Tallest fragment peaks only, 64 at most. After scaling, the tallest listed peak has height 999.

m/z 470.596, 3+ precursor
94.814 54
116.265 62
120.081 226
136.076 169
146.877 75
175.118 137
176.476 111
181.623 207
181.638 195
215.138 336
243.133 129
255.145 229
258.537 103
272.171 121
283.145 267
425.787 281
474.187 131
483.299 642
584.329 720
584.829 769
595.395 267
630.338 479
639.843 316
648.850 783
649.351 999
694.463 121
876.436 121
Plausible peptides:
* IESDDRVPLLPR 99%
Elemental formula: C61H104N18O20
Theoretical neutral mass: 1408.7674 Da
Explained intensity: 73%
Cleavages seen: 8 of 11
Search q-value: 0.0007
Residues whose order the peaks leave open: S3-D4, P8-L10
Annotation:
| m/z | ion |
|---|---|
| 175.118 | y1 |
| 215.138 | a2 |
| 243.133 | b2 |
| 255.145 | y2-17 |
| 272.171 | y2 |
| 425.787 | y7^2 |
| 483.299 | y8^2 |
| 584.329 | y10^2 |
| 584.829 | y10^2 iso1 |
| 595.395 | y5 |
| 639.843 | y11-18^2 |
| 648.850 | y11^2 |
| 649.351 | y11^2 iso1 |
| 694.463 | y6 |

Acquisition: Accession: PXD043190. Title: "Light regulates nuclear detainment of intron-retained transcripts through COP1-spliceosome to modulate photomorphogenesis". Biological source: Arabidopsis thaliana. Experimental condition: genotype: DCS2 overexpression (YFP tag); treatment: immunoprecipitation bait DCS2 (YFP tag). The protease used was trypsin. MS/MS on Orbitrap Fusion, fragmentation by HCD.